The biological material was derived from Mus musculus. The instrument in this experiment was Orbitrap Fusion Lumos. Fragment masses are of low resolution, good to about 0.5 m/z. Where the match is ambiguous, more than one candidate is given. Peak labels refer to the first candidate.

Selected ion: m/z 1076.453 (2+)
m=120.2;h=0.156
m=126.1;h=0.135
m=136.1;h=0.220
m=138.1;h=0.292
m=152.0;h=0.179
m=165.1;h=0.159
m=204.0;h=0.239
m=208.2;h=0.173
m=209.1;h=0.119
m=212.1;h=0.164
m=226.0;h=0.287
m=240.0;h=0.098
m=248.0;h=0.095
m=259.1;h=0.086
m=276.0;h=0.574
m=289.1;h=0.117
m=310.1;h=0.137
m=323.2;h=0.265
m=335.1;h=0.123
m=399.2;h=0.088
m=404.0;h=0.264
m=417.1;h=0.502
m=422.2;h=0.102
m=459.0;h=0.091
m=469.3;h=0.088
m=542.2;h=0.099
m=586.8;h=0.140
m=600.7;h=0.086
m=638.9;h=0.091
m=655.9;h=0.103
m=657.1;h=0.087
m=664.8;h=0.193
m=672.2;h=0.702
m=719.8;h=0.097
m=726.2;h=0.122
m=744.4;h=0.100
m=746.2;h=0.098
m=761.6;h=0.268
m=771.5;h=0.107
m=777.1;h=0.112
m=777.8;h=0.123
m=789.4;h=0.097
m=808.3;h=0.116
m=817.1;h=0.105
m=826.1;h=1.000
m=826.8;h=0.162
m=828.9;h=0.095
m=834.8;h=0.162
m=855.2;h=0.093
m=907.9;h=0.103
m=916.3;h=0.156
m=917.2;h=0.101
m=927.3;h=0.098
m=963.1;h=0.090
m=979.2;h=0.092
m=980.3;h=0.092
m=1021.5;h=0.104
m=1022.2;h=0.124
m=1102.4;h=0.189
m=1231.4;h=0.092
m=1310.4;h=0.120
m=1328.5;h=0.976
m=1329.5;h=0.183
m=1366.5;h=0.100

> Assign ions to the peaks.
417.1 y4
600.7 y11^2+
276.0 b2
404.0 b3
726.2 b6
399.2 y4-18
672.2 y7-98
916.3 y9-98
1102.4 y11-98
1231.4 y12-98
1328.5 y13-98
259.1 b2-17
248.0 a2
826.1 y15^2+ or y16-98^2+
917.2 y9-98 isotope

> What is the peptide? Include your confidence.
FQQPPQPEGEEDAS(+79.97)DGGRK
Assignment confidence: 0.99

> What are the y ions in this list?
y4 and y11.